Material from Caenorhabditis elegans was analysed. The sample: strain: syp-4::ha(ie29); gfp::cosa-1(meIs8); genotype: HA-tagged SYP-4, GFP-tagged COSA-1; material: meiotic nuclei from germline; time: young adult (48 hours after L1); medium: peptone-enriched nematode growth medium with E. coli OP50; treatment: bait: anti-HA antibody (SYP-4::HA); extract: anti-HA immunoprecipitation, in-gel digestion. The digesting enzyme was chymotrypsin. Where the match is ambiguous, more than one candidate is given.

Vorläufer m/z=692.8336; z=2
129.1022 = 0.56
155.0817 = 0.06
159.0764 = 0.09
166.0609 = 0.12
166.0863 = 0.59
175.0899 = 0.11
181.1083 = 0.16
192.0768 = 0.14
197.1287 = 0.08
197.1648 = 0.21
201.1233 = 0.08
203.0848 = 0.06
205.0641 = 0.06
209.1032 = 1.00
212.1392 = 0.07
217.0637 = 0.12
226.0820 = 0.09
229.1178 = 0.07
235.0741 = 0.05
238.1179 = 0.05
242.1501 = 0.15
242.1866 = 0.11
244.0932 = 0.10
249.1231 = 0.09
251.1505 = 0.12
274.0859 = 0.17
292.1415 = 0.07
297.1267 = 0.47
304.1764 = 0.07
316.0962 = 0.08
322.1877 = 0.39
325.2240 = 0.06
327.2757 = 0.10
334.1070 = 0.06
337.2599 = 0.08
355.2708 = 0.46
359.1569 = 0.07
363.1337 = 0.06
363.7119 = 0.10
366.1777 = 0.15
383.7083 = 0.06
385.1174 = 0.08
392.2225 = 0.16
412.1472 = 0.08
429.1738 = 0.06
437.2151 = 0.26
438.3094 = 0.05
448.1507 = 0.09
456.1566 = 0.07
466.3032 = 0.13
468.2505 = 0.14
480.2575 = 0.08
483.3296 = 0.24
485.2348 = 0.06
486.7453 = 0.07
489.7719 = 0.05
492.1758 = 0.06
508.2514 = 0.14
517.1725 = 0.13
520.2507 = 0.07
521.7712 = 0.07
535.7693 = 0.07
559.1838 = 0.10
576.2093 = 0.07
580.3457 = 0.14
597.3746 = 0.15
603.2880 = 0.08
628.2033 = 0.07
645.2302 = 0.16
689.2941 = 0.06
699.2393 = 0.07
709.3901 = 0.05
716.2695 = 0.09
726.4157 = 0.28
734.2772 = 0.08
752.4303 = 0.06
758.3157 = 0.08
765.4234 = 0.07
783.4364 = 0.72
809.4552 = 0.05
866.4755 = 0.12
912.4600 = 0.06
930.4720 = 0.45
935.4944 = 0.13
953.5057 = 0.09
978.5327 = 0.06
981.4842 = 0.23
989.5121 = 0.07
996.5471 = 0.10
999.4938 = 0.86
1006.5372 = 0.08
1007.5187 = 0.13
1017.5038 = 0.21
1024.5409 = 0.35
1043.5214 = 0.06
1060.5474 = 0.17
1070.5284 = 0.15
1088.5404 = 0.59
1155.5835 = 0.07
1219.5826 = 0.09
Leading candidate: KIIQNEGM(+15.99)SAMF, confident
Formula: C59H97N15O19S2
Mass error: -0.0 ppm
Bond coverage: 10 of 11
Taxon: Caenorhabditis elegans
Measured neutral mass: 1383.653 Da
Cleavage: one end was not made by the enzyme
Labelled peaks:
| m/z | ion |
|---|---|
| 159.08 | int SA |
| 166.09 | y_1 |
| 175.09 | int AM-CO |
| 203.08 | int AM |
| 205.06 | int GM(+15.99) |
| 217.06 | int M(+15.99)S-H2O |
| 226.08 | int NE-H2O |
| 235.07 | int M(+15.99)S |
| 242.15 | int IQ |
| 242.19 | b_2 |
| 244.09 | int NE |
| 297.13 | y_2 |
| 316.10 | int EGM(+15.99)-H2O |
| 327.28 | a_3 |
| 334.11 | int EGM(+15.99) |
| 337.26 | b_3-H2O |
| 355.27 | b_3 |
| 363.13 | int GM(+15.99)SA |
| 363.71 | b_6^2 |
| 383.71 | b_7-NH3^2 |
| 392.22 | b_7^2 |
| 429.17 | int QNEG |
| 448.15 | int NEGM(+15.99) |
| 466.30 | b_4-NH3 |
| 483.33 | b_4 |
| 485.23 | int IQNE |
| 535.77 | b_10-H2O^2 |
| 580.35 | b_5-NH3 |
| 597.37 | b_5 |
| 709.39 | b_6-NH3 |
| 726.42 | b_6 |
| 765.42 | b_7-H2O |
| 783.44 | b_7 |
| 866.48 | b_8-CH4SO |
| 912.46 | b_8-H2O |
| 930.47 | b_8 |
| 953.51 | b_9-CH4SO |
| 989.51 | a_9 |
| 999.49 | b_9-H2O |
| 1017.50 | b_9 |
| 1024.54 | b_10-CH4SO |
| 1060.55 | a_10 |
| 1070.53 | b_10-H2O |
| 1088.54 | b_10 |
| 1155.58 | b_11-CH4SO |
| 1219.58 | b_11 |